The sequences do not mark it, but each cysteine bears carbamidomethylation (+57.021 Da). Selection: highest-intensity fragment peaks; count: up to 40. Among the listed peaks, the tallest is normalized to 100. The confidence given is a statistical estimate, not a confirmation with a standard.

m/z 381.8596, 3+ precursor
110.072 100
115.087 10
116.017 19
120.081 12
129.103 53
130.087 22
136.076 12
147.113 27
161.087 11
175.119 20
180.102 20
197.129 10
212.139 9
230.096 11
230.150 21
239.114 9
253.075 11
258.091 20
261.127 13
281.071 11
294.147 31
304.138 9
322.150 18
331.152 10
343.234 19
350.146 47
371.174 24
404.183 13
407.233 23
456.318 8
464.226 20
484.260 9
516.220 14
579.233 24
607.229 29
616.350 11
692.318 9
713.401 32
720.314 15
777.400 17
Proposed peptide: QTHPCLLM(+15.99)K 99%
Modifications: oxidation on M8
Formula: C48H82N14O14S2
Precursor mass error: -0.6 ppm
Share of listed intensity explained: 70%
Backbone bonds with an ion: 5 of 8
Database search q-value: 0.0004
Source protein: WD40 repeat-containing protein SMU1 (LOC118270110, A0A9R0D673)
Protein positions: 99-107
Protein's organism: Spodoptera frugiperda
Measured neutral mass: 1142.557 Da
Explained peaks:
- 110.072: Imm-H
- 129.103: y1-18
- 350.146: b3-17
- 713.401: y6-64
- 294.147: y2
- 607.229: b5-17
- 147.113: y1
- 371.174: int(PCL)
- 407.233: y3
- 130.087: y1-17
- 230.150: y2-64
- 258.091: int(PC)
- 464.226: b4
- 343.234: y3-64
- 777.400: y6
- 720.314: b6-17
- 261.127: int(LM(+15.99))
- 616.350: y5-64
- 230.096: int(PC-28)
- 239.114: int(TH)
- 484.260: int(PCLL)
- 456.318: y4-64

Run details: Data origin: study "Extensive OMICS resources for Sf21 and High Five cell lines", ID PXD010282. Species in the dataset: Spodoptera frugiperda and Trichoplusia ni. Sample conditions: strain: Sf21; material: cells; extract: tryptic peptides, high pH reversed-phase prefractionated; method: MaxQuant Andromeda peak list, HCD FTMS. The protease used was trypsin. Multiply charged fragments may be listed at their singly charged m/z, since the data were charge-deconvoluted.